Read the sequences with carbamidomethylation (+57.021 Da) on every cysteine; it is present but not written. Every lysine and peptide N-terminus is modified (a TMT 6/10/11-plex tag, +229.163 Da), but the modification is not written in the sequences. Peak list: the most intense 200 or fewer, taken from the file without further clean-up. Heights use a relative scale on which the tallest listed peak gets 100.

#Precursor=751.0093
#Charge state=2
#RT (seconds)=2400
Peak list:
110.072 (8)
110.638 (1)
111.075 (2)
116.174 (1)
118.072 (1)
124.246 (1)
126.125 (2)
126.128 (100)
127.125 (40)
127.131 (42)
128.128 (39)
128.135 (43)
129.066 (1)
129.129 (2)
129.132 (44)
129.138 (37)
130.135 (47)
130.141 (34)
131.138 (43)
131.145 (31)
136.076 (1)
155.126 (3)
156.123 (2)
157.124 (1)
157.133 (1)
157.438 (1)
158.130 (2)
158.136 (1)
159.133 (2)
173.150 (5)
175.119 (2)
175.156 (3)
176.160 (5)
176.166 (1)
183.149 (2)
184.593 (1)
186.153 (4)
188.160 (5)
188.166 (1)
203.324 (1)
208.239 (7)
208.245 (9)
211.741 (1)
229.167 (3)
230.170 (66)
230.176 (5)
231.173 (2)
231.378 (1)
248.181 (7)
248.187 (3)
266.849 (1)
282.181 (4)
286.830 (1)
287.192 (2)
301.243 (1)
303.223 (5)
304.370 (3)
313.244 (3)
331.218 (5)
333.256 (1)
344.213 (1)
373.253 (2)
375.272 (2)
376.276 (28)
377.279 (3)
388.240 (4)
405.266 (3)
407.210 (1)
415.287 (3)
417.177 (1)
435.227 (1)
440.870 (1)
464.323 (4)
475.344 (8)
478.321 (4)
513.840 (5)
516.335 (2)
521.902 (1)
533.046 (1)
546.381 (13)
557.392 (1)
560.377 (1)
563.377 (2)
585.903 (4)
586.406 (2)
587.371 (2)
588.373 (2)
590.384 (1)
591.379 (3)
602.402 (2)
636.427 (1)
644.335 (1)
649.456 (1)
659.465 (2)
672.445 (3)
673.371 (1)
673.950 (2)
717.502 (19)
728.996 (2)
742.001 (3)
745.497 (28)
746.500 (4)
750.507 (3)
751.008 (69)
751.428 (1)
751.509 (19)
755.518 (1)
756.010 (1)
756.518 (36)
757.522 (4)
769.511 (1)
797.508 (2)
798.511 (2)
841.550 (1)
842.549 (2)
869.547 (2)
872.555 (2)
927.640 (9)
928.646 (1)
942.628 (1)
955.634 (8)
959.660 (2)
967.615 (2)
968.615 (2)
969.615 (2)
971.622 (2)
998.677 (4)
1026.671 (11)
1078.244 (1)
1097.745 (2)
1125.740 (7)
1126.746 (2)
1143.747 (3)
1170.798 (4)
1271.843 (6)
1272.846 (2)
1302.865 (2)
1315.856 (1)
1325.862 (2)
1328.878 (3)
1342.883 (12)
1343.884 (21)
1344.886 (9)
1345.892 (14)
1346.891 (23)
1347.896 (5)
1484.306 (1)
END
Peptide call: TGKPIAVK
Confidence: 0.99
Not ruled out: none found
Monoisotopic mass: 1500.0008 Da
Error: +2.2 ppm
Explained intensity: 75%
Backbone bonds with an ion: 7 of 7
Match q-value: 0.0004
Source protein: Cold shock domain-containing protein E1 (CSDE1, O75534)
Position in protein: 79-86
Observed mass: 1500.004 Da
Ions assigned: reporter at 126.125, reporter at 126.128, reporter at 127.125, reporter at 127.131, reporter at 128.128, reporter at 128.135, reporter at 129.129, reporter at 129.132, reporter at 129.138, reporter at 130.135, reporter at 130.141, reporter at 131.138, reporter at 131.145, intact tag at 230.170, intact tag 13C at 231.173, int PIA at 282.181, a1 at 303.223, b1 at 331.218, y1 at 376.276, y1 13C at 377.279, b2 at 388.240, y2 at 475.344, b5++ at 478.321, b6++ at 513.840, y3 at 546.381, y6++ at 557.392, b7++ at 563.377, y7++ at 585.903, y7++ 13C at 586.406, y4 at 659.465, a3 at 717.502, prec-H2O++ at 742.001, b3 at 745.497, b3 13C at 746.500, prec++ at 751.008, prec++ 13C at 751.509, y5 at 756.518, y5 13C at 757.522, b4 at 842.549, a5 at 927.640, a5 13C at 928.646, b5 at 955.634, a6 at 998.677, b6 at 1026.671, a7 at 1097.745, b7 at 1125.740, b7 13C at 1126.746, y7 at 1170.798

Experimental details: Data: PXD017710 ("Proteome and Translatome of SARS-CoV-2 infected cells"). The sample was obtained from Homo sapiens. Experimental condition: run type: fraction series; material: cells; fraction: 8. Digestion protease: trypsin. Fragmentation by HCD; spectra measured on Q Exactive HF.